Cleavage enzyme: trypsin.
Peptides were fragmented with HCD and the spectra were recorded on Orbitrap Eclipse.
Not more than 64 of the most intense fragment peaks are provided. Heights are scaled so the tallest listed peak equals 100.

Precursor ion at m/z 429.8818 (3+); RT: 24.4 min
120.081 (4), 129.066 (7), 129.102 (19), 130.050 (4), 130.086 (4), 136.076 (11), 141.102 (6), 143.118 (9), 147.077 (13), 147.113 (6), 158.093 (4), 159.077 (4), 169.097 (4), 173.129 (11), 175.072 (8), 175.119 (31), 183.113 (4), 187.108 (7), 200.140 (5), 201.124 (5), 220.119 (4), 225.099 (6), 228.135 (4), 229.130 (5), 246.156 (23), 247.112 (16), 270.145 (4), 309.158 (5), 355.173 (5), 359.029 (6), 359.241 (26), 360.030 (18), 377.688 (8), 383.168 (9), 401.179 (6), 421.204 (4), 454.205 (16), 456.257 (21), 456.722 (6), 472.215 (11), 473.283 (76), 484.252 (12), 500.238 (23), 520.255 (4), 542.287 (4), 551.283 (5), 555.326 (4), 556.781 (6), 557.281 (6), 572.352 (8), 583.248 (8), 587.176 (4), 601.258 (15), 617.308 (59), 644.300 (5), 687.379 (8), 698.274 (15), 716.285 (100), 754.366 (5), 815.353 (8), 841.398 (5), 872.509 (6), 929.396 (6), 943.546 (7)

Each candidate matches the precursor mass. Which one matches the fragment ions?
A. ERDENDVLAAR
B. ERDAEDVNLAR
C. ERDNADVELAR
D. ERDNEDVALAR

Which one? B, ERDAEDVNLAR. Per candidate, the matched b and y ions number 3 for A, 12 for B, 5 for C and 5 for D.

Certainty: secure, 99%
Peak annotations: b6 = 716.29; y4 = 473.28; y1 = 175.12; y3 = 359.24; y2 = 246.16; y4-NH3 = 456.26; b4-H2O = 454.21; b5 = 601.26; b6-H2O = 698.27; b4 = 472.22; b3-H2O = 383.17; b5-H2O = 583.25; y5 = 572.35; b7 = 815.35; y6 = 687.38; b8 = 929.40; b3 = 401.18; internal NL-CO = 200.14; y2-NH3 = 229.13; y1-NH3 = 158.09; y5-NH3 = 555.33; internal NL = 228.14